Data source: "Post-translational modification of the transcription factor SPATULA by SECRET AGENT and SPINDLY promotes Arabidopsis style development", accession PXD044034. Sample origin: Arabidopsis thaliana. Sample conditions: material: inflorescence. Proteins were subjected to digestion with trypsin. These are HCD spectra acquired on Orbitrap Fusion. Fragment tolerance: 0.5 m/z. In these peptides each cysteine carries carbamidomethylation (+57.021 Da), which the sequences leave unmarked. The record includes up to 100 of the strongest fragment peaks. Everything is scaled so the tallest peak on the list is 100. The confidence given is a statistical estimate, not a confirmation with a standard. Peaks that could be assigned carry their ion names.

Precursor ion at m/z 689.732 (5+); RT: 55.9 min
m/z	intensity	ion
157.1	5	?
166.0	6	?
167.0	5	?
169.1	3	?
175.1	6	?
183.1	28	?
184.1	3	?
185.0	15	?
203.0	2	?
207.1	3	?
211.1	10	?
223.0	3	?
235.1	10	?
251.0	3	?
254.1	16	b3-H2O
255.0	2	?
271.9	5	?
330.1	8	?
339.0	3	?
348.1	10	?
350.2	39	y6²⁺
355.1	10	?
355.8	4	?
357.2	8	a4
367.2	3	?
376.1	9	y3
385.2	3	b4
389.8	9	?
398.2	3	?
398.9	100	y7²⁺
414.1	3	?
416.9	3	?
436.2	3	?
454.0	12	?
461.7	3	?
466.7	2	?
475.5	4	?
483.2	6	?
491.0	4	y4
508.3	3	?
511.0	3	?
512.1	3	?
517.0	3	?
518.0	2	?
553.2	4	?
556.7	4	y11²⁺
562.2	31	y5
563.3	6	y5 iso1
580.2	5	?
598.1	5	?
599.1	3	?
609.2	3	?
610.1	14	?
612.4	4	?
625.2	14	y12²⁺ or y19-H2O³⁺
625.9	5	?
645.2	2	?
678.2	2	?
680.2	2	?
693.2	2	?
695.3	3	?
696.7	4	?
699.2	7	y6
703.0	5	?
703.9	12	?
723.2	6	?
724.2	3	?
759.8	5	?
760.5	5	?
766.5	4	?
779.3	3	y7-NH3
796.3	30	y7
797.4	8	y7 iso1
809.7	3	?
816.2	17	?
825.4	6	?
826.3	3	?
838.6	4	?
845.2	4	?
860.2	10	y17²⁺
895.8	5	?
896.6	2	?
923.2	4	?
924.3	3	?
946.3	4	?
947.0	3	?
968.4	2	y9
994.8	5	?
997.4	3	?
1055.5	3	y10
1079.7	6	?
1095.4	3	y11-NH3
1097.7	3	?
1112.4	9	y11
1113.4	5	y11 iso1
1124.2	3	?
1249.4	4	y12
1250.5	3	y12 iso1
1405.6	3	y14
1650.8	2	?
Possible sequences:
  SSPLPSYYSPATTTTTASLIGVHGSGDPHADNSR - very high
Mods: none
Formula: C147H226N42O54
Theoretical neutral mass: 3443.6230 Da
Explained intensity: 45%